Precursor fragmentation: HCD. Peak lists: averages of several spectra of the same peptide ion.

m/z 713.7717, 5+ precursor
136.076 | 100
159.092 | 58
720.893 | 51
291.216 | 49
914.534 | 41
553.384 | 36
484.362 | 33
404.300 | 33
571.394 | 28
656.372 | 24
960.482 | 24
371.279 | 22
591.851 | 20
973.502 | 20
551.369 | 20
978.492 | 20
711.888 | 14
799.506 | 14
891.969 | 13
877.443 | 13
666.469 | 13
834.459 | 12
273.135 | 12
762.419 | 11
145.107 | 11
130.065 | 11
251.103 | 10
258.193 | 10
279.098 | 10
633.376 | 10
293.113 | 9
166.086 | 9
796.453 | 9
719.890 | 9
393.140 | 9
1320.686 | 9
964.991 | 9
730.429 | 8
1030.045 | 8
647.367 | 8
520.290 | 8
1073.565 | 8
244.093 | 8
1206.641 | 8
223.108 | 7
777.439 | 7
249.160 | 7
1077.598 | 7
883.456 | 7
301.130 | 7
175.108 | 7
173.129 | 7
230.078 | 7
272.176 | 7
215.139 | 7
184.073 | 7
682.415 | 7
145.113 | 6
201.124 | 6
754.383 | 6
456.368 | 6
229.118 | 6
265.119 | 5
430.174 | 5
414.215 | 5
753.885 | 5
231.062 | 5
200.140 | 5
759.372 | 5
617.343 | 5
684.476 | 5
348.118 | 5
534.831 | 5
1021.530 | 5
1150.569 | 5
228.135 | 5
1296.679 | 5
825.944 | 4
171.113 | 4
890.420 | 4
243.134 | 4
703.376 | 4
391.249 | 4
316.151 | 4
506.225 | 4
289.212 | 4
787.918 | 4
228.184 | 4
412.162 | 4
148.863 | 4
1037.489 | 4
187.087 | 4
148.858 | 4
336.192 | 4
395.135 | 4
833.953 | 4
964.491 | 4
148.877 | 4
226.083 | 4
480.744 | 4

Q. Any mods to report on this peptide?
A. Yes. Modification list: an iTRAQ 4-plex tag on the N-terminus, an iTRAQ 4-plex tag on K20 and an iTRAQ 4-plex tag on K25.

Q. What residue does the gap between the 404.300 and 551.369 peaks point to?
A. Gap 147.069: phenylalanine (F), residue mass 147.068.

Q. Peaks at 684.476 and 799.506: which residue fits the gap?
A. The residue matching the gap of 115.030 is aspartate (D), residue mass 115.027.

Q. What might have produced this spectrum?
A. [+144.1021]-ILLSLDDYENWLYDNIEENK[+144.1021]NMFIK[+144.1021], 99%

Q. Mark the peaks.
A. 136.076 = imm(Y); 145.107 = tag ion; 159.092 = imm(W); 173.129 = int. LS-CO; 200.140 = int. NI-CO; 201.124 = int. LS; 215.139 = int. IE-CO; 226.083 = int. EN-H2O; 228.135 = int. NI; 229.118 = int. LD; 230.078 = int. DN; 231.062 = int. DD; 243.134 = int. IE; 244.093 = int. EN; 251.103 = int. DY-CO; 258.193 = b1; 265.119 = int. YE-CO; 273.135 = int. NW-CO; 279.098 = int. DY; 291.216 = y1; 293.113 = int. YE; 301.130 = int. NW; 316.151 = int. SLD; 371.279 = b2; 393.140 = int. YDN; 404.300 = y2; 412.162 = int. ENW-H2O; 414.215 = int. NWL; 430.174 = int. ENW; 456.368 = a3; 484.362 = b3; 506.225 = int. LYDN; 534.831 = y6++; 551.369 = y3; 553.384 = b4-H2O; 571.394 = b4; 591.851 = y7++; 647.367 = y8-H2O++; 656.372 = y8++; 666.469 = b5-H2O; 682.415 = y4; 684.476 = b5; 711.888 = y9-H2O++; 720.893 = y9++; 777.439 = y10++; 796.453 = y5; 799.506 = b6; 825.944 = y11-NH3++; 834.459 = y11++; 883.456 = y12-NH3++; 891.969 = y12++; 914.534 = b7; 964.491 = y13-H2O++; 964.991 = y13-NH3++; 973.502 = y13++; 1021.530 = y14-NH3++; 1030.045 = y14++; 1077.598 = b8; 1206.641 = b9; 1320.686 = b10

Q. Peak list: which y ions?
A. y1, y2, y3, y4, y5, y6, y7, y8, y9, y10, y11, y12, y13 and y14.

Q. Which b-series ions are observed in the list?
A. b1, b2, b3, b4, b5, b6, b7, b8, b9 and b10.

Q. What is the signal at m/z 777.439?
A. The ion observed at m/z 777.439 is y10++. It represents the last 10 residues (IEENKNMFIK), charge 2+.